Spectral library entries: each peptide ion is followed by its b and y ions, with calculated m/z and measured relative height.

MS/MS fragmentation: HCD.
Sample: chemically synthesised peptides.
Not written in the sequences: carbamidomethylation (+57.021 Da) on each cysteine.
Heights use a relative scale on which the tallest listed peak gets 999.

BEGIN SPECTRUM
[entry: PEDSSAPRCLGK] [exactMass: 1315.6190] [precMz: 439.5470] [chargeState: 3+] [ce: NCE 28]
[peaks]
{"mz": 147.1128, "int": 140} [y1]
{"mz": 204.1343, "int": 140} [y2]
{"mz": 227.1026, "int": 270} [b2]
{"mz": 317.2183, "int": 20} [y3]
{"mz": 342.1296, "int": 120} [b3]
{"mz": 365.7051, "int": 80} [y6^2]
{"mz": 401.2236, "int": 60} [y7^2]
{"mz": 420.6960, "int": 10} [b8^2]
{"mz": 429.1616, "int": 20} [b4]
{"mz": 444.7396, "int": 120} [y8^2]
{"mz": 477.2490, "int": 20} [y4]
{"mz": 488.2556, "int": 420} [y9^2]
{"mz": 500.7113, "int": 80} [b9^2]
{"mz": 516.1936, "int": 30} [b5]
{"mz": 545.7691, "int": 999} [y10^2]
{"mz": 557.2533, "int": 40} [b10^2]
{"mz": 585.7640, "int": 70} [b11^2]
{"mz": 587.2308, "int": 10} [b6]
{"mz": 610.2904, "int": 979} [y11^2]
{"mz": 633.3501, "int": 10} [y5]
{"mz": 730.4028, "int": 170} [y6]
{"mz": 801.4399, "int": 30} [y7]
{"mz": 888.4720, "int": 30} [y8]
{"mz": 975.5040, "int": 20} [y9]
END SPECTRUM

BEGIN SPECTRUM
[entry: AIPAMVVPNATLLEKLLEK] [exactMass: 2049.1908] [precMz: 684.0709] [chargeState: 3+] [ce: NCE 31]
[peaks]
{"mz": 147.1128, "int": 70} [y1]
{"mz": 185.1284, "int": 80} [b2]
{"mz": 276.1554, "int": 50} [y2]
{"mz": 282.1812, "int": 10} [b3]
{"mz": 353.2183, "int": 20} [b4]
{"mz": 389.2395, "int": 40} [y3]
{"mz": 436.7762, "int": 30} [y7^2]
{"mz": 493.3182, "int": 30} [y8^2]
{"mz": 502.3235, "int": 40} [y4]
{"mz": 543.8421, "int": 40} [y9^2]
{"mz": 579.3607, "int": 20} [y10^2]
{"mz": 630.4185, "int": 60} [y5]
{"mz": 636.3821, "int": 30} [y11^2]
{"mz": 684.9085, "int": 999} [y12^2]
{"mz": 734.4427, "int": 330} [y13^2]
{"mz": 759.4611, "int": 100} [y6]
{"mz": 783.9769, "int": 90} [y14^2]
{"mz": 849.4971, "int": 200} [y15^2]
{"mz": 872.5452, "int": 160} [y7]
{"mz": 885.0157, "int": 90} [y16^2]
{"mz": 933.5421, "int": 50} [y17^2]
{"mz": 985.6292, "int": 90} [y8]
{"mz": 1086.6769, "int": 70} [y9]
{"mz": 1157.7140, "int": 30} [y10]
{"mz": 1271.7570, "int": 20} [y11]
{"mz": 1368.8097, "int": 260} [y12]
{"mz": 1467.8781, "int": 30} [y13]
END SPECTRUM

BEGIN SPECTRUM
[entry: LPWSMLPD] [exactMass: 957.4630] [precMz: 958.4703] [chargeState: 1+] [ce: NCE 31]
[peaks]
{"mz": 211.1441, "int": 220} [b2]
{"mz": 231.0975, "int": 260} [y2]
{"mz": 344.1816, "int": 120} [y3]
{"mz": 397.2234, "int": 150} [b3]
{"mz": 484.2554, "int": 200} [b4]
{"mz": 615.2960, "int": 999} [b5]
{"mz": 728.3800, "int": 430} [b6]
END SPECTRUM